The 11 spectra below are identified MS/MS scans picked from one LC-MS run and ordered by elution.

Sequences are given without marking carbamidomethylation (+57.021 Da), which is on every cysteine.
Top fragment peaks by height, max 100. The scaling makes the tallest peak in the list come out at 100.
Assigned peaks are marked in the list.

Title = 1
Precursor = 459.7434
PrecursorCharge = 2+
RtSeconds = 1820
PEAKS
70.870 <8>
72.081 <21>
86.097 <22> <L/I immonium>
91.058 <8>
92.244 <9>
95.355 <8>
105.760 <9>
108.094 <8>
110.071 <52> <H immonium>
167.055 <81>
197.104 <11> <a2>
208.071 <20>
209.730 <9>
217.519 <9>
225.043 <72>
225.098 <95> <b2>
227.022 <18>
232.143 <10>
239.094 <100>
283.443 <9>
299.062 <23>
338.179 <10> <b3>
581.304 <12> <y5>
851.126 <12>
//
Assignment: SHLFSATR
Match confidence: 85%
Error: +0.4 ppm | Residues whose order the peaks leave open: S1-H2, F4-R8

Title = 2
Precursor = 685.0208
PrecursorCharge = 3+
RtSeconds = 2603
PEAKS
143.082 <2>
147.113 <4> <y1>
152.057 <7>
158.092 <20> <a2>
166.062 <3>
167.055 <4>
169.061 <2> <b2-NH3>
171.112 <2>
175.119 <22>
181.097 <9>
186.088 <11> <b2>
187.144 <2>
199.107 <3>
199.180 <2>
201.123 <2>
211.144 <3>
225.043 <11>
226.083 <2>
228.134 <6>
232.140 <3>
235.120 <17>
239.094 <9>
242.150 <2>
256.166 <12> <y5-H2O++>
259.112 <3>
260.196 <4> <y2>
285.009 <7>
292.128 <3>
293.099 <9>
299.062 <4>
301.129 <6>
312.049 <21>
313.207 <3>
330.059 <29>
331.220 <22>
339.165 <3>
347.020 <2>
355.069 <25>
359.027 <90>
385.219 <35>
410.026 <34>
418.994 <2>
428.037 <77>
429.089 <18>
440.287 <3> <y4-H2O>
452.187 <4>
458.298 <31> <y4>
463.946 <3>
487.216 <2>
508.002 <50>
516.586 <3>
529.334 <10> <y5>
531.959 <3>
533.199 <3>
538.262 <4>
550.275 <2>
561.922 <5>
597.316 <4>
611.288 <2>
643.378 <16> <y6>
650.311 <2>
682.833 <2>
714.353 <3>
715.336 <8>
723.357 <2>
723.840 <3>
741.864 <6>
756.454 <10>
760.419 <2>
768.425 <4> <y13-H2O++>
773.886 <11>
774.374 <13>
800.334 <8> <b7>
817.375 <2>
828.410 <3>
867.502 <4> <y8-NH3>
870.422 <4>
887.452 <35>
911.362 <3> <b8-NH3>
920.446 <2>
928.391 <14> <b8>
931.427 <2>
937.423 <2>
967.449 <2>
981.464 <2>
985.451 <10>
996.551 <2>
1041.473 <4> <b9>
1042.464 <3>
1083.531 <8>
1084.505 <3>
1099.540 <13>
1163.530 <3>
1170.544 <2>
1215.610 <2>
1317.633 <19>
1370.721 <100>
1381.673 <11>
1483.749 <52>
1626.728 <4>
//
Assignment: NANEAHYQIQQLNAPTLK
Match confidence: 90%
Error: +0.8 ppm | Residues whose order the peaks leave open: N1-A2, N3-Y7, Q10-L12, P15-T16

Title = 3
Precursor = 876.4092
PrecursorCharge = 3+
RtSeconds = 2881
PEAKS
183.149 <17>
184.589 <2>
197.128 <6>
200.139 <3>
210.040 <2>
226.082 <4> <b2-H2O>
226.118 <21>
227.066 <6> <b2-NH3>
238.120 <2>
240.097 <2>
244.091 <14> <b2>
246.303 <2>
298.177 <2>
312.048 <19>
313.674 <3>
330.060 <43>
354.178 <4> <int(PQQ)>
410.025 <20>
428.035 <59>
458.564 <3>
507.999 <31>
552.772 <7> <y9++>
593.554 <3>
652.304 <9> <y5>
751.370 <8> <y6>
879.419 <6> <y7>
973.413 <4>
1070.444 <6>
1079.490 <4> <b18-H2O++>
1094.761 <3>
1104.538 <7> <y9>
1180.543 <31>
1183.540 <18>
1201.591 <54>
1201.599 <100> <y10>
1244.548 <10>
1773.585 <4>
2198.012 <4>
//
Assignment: DQPIFDYHCHLPPQQVAENYR
Match confidence: 90%
Error: +1.3 ppm | Residues whose order the peaks leave open: D1-Q2, P3-L11, P13-Q14, A17-R21

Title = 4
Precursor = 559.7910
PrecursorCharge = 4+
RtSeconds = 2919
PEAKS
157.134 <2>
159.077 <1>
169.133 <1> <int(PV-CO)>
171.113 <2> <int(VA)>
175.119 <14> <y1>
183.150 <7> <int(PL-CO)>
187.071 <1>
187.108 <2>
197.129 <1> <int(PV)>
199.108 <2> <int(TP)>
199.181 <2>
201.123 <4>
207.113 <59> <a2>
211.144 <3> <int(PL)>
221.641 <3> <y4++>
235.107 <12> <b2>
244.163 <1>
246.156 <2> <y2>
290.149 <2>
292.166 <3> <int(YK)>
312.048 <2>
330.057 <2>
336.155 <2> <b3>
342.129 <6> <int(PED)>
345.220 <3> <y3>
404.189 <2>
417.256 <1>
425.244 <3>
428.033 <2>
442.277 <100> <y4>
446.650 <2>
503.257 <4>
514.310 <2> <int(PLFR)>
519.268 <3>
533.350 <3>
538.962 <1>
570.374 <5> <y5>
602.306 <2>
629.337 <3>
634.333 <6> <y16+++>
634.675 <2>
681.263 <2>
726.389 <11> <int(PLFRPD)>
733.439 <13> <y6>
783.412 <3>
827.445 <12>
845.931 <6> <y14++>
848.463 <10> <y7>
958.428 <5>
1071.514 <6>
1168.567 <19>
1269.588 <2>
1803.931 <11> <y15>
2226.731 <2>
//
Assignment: SFTPLFRPDTPEDYKPVAR
Match confidence: 99%
Error: +1.1 ppm | Residues whose order the peaks leave open: S1-F2, F6-E12

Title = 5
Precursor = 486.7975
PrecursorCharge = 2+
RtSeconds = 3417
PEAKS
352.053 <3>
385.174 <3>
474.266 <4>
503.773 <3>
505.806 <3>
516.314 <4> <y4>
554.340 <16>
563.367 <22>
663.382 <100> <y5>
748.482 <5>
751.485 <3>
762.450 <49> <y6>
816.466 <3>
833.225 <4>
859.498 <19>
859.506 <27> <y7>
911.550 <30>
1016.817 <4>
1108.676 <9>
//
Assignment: IPVFLLDR
Match confidence: 98%
Error: +0.0 ppm | Residues whose order the peaks leave open: L5-R8

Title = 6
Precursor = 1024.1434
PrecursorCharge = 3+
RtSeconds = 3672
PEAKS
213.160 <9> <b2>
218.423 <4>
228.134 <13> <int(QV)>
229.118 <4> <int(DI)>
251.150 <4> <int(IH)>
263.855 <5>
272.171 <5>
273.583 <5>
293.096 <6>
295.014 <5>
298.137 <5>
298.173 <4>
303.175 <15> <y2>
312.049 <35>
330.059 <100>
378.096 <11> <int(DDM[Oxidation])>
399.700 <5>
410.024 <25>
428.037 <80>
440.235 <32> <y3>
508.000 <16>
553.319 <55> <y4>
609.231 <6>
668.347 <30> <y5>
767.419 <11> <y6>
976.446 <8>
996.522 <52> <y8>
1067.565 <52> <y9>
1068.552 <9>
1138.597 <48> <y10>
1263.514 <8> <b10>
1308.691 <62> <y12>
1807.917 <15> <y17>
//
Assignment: IVDDM[Oxidation]FDTM[Oxidation]YAEEGIGLAATQVDIHQR
Match confidence: 90%
Error: +0.8 ppm | Residues whose order the peaks leave open: I1-V2, D3-Y10, A11-I15, G16-L17, T20-Q21, Q26-R27

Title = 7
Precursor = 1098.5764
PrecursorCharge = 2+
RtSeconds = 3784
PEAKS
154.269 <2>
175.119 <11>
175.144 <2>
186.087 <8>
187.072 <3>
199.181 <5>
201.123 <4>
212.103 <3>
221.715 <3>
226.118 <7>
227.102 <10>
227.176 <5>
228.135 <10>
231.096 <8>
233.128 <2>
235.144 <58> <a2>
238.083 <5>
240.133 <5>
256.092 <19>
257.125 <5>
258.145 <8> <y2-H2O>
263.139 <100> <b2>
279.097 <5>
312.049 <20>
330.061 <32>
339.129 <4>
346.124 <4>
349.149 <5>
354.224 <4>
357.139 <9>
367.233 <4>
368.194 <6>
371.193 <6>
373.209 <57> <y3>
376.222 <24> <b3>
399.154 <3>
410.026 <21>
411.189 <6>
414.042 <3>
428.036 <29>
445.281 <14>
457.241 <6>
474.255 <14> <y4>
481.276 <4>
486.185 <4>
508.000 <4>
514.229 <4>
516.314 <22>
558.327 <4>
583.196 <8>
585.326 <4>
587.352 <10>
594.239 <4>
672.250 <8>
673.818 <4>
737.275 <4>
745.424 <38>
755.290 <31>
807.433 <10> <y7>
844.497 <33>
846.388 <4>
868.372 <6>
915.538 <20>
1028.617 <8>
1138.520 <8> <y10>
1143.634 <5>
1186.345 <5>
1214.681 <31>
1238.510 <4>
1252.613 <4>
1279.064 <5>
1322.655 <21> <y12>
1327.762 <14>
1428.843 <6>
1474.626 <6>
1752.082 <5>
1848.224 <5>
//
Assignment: YVIINASIALSEDYVATPEK
Match confidence: 90%
Error: +0.9 ppm | Residues whose order the peaks leave open: Y1-V2, I4-I8, A9-L10, S11-D13, Y14-A16, P18-K20

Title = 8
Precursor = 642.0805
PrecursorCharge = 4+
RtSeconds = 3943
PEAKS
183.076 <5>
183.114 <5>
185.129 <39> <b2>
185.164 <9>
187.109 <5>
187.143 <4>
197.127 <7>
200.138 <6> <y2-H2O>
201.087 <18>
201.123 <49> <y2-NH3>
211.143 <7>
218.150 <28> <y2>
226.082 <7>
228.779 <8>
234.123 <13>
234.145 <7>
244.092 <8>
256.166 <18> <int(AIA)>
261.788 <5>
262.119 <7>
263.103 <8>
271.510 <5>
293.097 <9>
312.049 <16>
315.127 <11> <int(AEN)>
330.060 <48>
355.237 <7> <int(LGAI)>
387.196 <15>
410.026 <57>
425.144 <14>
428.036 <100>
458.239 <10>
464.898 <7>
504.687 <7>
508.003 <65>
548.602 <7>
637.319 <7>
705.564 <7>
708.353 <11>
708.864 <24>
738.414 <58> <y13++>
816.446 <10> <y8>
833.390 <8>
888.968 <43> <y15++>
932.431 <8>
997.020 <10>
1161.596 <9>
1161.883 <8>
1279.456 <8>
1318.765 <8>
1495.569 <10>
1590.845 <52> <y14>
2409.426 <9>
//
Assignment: IAENFDVWDFRLDKDELGAIAK
Match confidence: 90%
Error: +0.7 ppm | Residues whose order the peaks leave open: I1-A2, E3-V7, F10-K14, D15-I20, A21-K22

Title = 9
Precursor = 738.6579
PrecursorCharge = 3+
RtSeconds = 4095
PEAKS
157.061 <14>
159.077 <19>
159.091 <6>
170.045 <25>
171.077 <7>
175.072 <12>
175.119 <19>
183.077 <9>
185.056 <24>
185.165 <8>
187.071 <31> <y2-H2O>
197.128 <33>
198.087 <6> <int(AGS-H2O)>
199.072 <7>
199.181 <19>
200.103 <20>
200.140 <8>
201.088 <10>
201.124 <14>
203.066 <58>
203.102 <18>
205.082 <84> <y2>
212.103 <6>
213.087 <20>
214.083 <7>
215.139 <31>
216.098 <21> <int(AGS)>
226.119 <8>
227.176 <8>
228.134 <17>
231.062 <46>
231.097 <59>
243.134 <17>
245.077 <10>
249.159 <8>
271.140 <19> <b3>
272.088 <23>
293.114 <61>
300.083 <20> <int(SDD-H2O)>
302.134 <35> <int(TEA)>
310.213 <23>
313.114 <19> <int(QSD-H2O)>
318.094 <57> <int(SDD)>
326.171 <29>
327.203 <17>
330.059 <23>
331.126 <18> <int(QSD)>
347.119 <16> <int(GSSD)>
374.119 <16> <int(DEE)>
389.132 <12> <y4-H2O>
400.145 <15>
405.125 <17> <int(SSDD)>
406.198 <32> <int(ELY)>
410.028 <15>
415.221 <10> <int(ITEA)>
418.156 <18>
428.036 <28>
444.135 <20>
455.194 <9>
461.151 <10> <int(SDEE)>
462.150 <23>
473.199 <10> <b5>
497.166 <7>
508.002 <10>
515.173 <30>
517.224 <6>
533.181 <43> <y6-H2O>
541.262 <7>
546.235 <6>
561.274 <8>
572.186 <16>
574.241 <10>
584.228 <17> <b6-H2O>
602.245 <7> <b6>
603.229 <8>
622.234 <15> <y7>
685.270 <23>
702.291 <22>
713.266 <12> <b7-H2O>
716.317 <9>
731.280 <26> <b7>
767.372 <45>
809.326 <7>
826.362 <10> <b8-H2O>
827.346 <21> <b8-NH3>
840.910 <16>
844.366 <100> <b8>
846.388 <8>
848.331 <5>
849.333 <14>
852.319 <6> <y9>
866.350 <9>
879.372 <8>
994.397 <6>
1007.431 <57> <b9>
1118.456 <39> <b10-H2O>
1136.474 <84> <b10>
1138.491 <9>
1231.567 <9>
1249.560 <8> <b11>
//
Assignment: AAQSDEELYEIITEAGSSDDA
Match confidence: 99%
Error: +1.0 ppm | Residues whose order the peaks leave open: A1-Q3, S4-D5, T13-E14, A15-D19, D20-A21

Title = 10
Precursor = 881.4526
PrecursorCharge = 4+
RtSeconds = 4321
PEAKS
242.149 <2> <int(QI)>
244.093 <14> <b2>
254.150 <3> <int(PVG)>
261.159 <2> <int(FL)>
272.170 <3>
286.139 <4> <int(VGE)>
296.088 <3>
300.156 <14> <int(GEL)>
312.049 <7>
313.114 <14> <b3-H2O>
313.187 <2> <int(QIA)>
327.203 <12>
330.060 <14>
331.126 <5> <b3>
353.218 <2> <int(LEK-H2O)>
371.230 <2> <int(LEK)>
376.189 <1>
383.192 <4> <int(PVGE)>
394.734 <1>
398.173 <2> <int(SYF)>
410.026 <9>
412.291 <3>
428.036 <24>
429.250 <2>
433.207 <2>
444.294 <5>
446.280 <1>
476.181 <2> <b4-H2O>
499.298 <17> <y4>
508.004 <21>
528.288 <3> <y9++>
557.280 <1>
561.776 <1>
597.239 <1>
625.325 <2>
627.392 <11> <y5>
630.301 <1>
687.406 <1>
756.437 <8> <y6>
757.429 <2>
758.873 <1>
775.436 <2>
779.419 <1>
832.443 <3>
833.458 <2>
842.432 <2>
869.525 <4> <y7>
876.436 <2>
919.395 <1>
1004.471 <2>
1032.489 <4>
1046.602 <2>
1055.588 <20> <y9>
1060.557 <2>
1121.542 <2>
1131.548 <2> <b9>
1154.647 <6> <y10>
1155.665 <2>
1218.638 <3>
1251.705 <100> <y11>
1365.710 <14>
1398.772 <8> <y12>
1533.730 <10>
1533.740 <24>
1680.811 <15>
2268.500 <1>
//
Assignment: DQSYFLYTLSHEQIAQSLFPVGELEKPQVR
Match confidence: 90%
Error: -0.5 ppm | Residues whose order the peaks leave open: D1-Q2, Y4-L9, S10-L18, G22-E23, P27-R30

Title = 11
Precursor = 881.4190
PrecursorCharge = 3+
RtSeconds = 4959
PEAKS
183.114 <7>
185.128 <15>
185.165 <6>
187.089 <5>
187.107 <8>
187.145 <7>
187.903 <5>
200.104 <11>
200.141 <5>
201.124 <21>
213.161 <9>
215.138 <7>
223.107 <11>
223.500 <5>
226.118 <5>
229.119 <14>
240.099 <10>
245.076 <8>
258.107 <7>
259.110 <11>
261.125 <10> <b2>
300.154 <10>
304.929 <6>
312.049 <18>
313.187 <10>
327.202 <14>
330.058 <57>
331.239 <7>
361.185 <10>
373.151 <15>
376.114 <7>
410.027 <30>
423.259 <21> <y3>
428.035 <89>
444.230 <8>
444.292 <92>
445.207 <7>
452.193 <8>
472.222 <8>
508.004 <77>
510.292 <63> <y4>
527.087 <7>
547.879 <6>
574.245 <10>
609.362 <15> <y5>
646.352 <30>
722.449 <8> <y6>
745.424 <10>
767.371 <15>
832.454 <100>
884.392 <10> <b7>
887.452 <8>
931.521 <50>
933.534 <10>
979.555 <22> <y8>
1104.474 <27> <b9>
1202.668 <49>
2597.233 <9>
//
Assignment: YPAFEEFYGMEDAIEQIVSYLK
Match confidence: 90%
Error: +2.0 ppm | Residues whose order the peaks leave open: Y1-P2, A3-F7, Y8-G9, M10-I14, E15-Q16, Y20-K22

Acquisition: Runs appear to be phosphoproteomic analyses (HAMMOC phosphopeptide enrichment) of Klebsiella pneumoniae and a magA-related sample. Proteins were cut into peptides with trypsin.